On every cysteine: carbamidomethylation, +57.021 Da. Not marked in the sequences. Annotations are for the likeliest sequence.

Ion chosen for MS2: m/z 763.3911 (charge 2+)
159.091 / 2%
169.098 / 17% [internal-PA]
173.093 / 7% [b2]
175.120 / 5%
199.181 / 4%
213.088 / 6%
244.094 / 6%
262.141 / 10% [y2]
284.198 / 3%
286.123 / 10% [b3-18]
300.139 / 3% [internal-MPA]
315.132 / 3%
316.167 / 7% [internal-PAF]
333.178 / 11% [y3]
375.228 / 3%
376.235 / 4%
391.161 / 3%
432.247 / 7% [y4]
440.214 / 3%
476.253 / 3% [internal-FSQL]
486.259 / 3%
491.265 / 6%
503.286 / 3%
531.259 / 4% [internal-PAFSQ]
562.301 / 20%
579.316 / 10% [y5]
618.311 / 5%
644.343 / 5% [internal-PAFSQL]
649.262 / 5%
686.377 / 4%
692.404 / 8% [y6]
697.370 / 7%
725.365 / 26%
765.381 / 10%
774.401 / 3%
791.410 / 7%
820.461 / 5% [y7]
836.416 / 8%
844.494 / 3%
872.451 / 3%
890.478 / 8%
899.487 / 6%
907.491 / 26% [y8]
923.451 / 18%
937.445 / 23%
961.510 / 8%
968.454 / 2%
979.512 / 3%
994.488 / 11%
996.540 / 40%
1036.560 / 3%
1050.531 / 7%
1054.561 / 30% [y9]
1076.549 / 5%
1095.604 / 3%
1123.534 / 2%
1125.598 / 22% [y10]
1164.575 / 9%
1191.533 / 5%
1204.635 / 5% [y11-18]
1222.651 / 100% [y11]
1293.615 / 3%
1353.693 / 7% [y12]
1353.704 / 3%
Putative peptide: ATMPAFSQLFVADK 99%
Error: +2.0 ppm | Intensity explained: 49% | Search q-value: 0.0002 | Neutral mass: 1524.768 Da | Residues whose order the peaks leave open: A1-T2, D13-K14

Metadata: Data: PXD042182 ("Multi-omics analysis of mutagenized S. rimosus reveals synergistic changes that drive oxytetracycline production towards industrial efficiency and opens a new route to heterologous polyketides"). The sample was obtained from Streptomyces rimosus subsp. rimosus. Proteins were cut into peptides with trypsin. Instrument used: Q Exactive HF. The peak lists were processed by MaxQuant, which moves fragments of known charge to their 1+ m/z.